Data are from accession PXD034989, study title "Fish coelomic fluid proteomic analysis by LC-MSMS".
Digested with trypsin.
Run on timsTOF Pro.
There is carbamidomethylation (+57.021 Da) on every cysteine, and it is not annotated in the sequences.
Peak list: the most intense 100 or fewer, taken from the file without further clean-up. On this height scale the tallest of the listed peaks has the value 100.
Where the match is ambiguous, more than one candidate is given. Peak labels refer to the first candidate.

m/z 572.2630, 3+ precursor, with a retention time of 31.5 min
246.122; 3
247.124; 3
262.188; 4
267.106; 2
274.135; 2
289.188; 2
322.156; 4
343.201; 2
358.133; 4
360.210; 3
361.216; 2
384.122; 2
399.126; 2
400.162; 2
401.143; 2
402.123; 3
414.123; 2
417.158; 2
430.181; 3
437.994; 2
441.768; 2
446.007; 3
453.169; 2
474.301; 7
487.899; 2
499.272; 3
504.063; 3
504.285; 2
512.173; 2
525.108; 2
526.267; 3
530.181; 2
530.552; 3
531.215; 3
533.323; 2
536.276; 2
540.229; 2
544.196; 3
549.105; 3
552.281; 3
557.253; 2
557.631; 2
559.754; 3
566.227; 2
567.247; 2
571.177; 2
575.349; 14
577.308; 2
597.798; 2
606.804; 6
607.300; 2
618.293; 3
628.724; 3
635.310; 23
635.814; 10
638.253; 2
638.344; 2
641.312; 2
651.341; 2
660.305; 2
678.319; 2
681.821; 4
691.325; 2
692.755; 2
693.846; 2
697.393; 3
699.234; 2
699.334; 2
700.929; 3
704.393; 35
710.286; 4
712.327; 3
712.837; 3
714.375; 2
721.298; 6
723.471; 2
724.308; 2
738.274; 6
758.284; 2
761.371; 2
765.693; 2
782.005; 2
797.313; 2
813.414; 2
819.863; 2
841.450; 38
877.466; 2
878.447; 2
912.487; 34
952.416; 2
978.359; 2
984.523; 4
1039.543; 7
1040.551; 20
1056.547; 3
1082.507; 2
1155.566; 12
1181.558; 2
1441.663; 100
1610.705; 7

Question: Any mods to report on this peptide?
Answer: The answer is no.

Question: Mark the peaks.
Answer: {"474.301": "y4", "575.349": "y5", "704.393": "y6", "841.450": "y7", "912.487": "y8", "1040.551": "y10", "1155.566": "y11", "606.804": "y12^2", "635.310": "y13^2", "1441.663": "y15", "597.798": "y12-18^2", "712.327": "y15-18^2", "1610.705": "y16-17", "246.122": "a2", "267.106": "internal HE", "607.300": "y12^2 13C", "635.814": "y13^2 13C"}

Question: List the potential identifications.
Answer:
* SWGDGGDGAAHETIVSR | very strong

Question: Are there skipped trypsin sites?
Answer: No.

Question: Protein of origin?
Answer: Contactin-3 (LOC113055210, A0A6P6KXP4, Carassius auratus), residues 986 to 1002 (not unique: other genes encoding it, 14).